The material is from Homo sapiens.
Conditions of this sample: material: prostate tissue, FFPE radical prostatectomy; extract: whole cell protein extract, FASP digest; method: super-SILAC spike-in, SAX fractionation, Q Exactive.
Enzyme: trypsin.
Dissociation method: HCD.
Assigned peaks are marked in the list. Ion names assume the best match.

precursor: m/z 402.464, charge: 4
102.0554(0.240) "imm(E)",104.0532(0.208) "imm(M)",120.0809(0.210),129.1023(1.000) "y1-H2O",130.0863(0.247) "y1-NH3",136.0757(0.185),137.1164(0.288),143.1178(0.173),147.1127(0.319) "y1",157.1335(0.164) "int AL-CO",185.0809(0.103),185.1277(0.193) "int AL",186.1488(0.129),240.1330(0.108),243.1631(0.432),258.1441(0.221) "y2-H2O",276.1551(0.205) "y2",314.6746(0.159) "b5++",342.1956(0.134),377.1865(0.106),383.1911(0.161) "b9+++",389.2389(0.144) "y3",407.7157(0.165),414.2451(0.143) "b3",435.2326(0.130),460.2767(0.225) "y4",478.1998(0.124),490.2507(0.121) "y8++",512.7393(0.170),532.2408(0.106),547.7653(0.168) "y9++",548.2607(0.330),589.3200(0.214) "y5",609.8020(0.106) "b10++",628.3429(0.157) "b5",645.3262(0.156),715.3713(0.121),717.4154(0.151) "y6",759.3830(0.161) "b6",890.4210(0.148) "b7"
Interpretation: RKEVDMMKEALEK (99%)
Theoretical neutral mass: 1605.8218 Da
Cleavages seen: 10 of 12
Source protein: N(G),N(G)-dimethylarginine dimethylaminohydrolase 1 (DDAH1, O94760)
Taxon: Homo sapiens
Precursor neutral mass: 1605.827 Da
Order taken from the database: R1-E3